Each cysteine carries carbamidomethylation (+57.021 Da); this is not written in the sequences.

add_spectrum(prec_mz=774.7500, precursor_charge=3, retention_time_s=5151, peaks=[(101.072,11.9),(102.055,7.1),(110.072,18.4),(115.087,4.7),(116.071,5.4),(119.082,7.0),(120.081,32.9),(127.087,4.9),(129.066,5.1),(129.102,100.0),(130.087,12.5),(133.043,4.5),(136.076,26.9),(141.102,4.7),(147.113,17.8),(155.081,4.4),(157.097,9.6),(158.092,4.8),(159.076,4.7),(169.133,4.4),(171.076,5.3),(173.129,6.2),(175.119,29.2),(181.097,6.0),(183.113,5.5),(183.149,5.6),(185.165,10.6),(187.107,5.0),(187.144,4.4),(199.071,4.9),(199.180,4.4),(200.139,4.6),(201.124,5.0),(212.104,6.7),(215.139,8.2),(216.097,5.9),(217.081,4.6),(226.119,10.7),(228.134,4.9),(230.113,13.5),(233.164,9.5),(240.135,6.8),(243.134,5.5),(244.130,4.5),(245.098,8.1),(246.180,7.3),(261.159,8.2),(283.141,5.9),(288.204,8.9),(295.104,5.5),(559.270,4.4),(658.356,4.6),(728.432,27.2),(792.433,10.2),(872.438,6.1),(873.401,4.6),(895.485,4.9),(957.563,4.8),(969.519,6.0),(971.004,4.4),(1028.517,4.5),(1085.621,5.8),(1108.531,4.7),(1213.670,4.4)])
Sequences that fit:
#1 GVTQFGN(+0.98)KYIQQTKPLTLER (75%)
#2 GVTQFGNKYIQ(+0.98)QTKPLTLER (10%)
#3 other (15%)
The peaks do not settle the modification site.
From protein: Cleavage and polyadenylation specificity factor subunit 5 (NUDT21, O43809)
Position in protein: 16-35
Organism: Homo sapiens
Measured neutral mass: 2321.228 Da
Peak identities (top candidate):
| m/z | ion |
|---|---|
| 102.055 | imm. E |
| 120.081 | imm. F |
| 129.102 | a2 |
| 136.076 | imm. Y |
| 157.097 | b2 |
| 158.092 | y1-NH3 |
| 175.119 | y1 |
| 183.113 | int VT-H2O |
| 187.144 | int LT-CO |
| 201.124 | int VT |
| 215.139 | int LT |
| 230.113 | int TQ |
| 240.135 | b3-H2O |
| 728.432 | y6 |
| 895.485 | y15^2 |
| 957.563 | y8 |
| 1085.621 | y9 |
| 1213.670 | y10 |

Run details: Sample species: Homo sapiens. Recorded for this sample: material: peripheral blood mononuclear cells; treatment: inflammatory stimulation plus dexamethasone; extract: nuclear proteins; method: Q Exactive LC-MS/MS. Digestion protease: trypsin. Fragmentation was done with HCD.